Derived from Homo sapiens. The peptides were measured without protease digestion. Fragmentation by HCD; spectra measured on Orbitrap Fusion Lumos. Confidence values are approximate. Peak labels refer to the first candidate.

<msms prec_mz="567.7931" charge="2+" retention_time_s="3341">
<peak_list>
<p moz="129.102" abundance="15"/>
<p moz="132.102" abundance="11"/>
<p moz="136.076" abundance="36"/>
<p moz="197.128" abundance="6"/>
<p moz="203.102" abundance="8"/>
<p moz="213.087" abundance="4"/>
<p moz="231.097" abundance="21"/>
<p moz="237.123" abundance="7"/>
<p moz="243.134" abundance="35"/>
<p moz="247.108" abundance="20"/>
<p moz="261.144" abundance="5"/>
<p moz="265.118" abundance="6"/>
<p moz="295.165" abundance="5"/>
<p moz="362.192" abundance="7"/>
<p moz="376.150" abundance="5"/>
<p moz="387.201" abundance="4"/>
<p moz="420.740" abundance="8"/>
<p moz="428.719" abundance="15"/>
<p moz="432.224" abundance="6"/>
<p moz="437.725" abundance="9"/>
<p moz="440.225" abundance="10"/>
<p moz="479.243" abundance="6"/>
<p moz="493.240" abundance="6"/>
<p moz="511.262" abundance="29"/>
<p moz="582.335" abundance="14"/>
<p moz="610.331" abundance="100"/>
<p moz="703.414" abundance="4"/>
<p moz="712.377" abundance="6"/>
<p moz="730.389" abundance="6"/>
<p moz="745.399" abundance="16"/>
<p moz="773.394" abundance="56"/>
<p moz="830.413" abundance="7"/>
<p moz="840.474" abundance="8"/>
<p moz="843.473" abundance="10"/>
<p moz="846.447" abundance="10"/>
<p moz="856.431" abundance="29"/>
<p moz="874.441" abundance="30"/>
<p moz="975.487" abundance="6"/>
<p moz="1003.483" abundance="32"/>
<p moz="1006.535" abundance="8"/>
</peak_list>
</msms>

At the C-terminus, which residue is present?
Leucine or isoleucine, symbol L/I.

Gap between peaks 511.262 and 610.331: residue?
The observed gap, 99.069, agrees with the residue mass of valine (V), 99.068.

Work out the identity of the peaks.
* 132.102 = y1
* 136.076 = Y immonium
* 203.102 = internal TE-CO
* 213.087 = internal PD
* 231.097 = internal TE
* 237.123 = internal YT-CO
* 243.134 = y2-H2O
* 247.108 = internal YT-H2O
* 261.144 = y2
* 265.118 = internal YT
* 362.192 = y3
* 387.201 = b7++
* 428.719 = b8-H2O++
* 437.725 = b8++
* 440.225 = b4
* 493.240 = b9-H2O++
* 511.262 = b5
* 582.335 = a6
* 610.331 = b6
* 745.399 = a7
* 773.394 = b7
* 846.447 = a8
* 856.431 = b8-H2O
* 874.441 = b8
* 975.487 = a9
* 1003.483 = b9

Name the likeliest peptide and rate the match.
RAPDAVYTEL
Conf.: almost certain
Probable co-eluting peptide: KYLGQLHYL (2+, m/z 567.82): y2 295.165, y3 432.224, b6 703.414, y6 730.389, b7 840.474, y7 843.473, y8 1006.535